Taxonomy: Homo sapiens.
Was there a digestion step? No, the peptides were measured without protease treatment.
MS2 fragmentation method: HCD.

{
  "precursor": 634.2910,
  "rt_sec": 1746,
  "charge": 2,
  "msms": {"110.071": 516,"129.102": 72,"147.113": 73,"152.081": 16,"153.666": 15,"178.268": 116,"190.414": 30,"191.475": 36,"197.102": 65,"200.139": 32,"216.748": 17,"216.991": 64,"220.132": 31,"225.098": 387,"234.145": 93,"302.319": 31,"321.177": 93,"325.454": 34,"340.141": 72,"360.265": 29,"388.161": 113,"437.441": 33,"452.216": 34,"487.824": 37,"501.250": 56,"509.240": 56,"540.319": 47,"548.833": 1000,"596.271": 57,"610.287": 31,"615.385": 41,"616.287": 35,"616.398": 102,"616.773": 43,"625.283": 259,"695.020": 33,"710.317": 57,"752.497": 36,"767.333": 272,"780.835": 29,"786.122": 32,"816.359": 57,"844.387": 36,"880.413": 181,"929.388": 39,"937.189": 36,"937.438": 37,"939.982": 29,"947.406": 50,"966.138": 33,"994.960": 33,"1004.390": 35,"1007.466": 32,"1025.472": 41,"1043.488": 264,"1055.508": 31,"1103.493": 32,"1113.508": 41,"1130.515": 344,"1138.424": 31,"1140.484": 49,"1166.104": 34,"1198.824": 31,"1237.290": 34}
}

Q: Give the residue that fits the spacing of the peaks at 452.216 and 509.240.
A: The interval measures 57.024 and matches glycine (G), residue mass 57.021.

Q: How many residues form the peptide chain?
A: 12 residues long.

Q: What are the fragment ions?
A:
147.113  y1 +K
234.145  y2 +S
321.177  y3 +S
452.216  y4 +M
509.240  y5 +G
596.271  y6 +S
710.317  y7 +N
767.333  y8 +G
880.413  y9 +I
1043.488  y10 +Y
1130.515  y11 +S
225.098  b2 +HS
388.161  b3 +Y
501.250  b4 +I
816.359  b8
947.406  b9 +M
129.102  y1-18
1025.472  y10-18
929.388  b9-18
197.102  a2
625.283  p-18^2
110.071  imm H

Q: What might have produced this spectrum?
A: HSYIGNSGMSSK - 99%

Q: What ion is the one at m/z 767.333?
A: Peak m/z 767.333 -> y8: the last 8 residues (GNSGMSSK), charge 1+.

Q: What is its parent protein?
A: Membrane-spanning 4-domains subfamily A member 6A (MS4A6A, Q9H2W1), residues 224 to 235.